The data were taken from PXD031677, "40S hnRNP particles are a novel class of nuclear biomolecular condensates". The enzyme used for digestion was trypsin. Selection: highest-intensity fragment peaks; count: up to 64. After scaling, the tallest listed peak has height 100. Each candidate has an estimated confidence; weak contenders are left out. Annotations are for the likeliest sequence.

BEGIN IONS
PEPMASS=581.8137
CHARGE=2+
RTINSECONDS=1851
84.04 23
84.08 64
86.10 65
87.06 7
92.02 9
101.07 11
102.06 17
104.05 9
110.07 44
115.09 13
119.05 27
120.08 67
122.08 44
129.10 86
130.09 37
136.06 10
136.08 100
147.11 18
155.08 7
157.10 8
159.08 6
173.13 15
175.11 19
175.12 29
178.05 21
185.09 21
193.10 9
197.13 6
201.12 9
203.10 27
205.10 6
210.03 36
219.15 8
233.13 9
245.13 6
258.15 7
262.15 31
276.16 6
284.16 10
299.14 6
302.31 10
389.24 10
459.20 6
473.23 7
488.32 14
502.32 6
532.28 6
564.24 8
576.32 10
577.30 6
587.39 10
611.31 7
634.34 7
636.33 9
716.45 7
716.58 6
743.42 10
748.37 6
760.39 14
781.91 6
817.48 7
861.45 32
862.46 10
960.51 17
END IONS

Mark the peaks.
m/z 84.04: imm. E-H2O
m/z 84.08: imm. K-NH3
m/z 86.10: imm. L/I
m/z 102.06: imm. E
m/z 129.10: y1-H2O
m/z 130.09: y1-NH3
m/z 147.11: y1
m/z 175.11: a2
m/z 185.09: b2-H2O
m/z 203.10: b2
m/z 258.15: y2-H2O
m/z 276.16: y2
m/z 284.16: b3-H2O
m/z 389.24: y3
m/z 473.23: TEEI internal
m/z 502.32: y4
m/z 861.45: y7
m/z 960.51: y8

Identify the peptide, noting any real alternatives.
TTVTEEILEK
Estimated probability: 99%

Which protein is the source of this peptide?
Heterogeneous nuclear ribonucleoprotein R (HNRNPR, O43390), residues 350 to 359.

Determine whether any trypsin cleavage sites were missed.
None.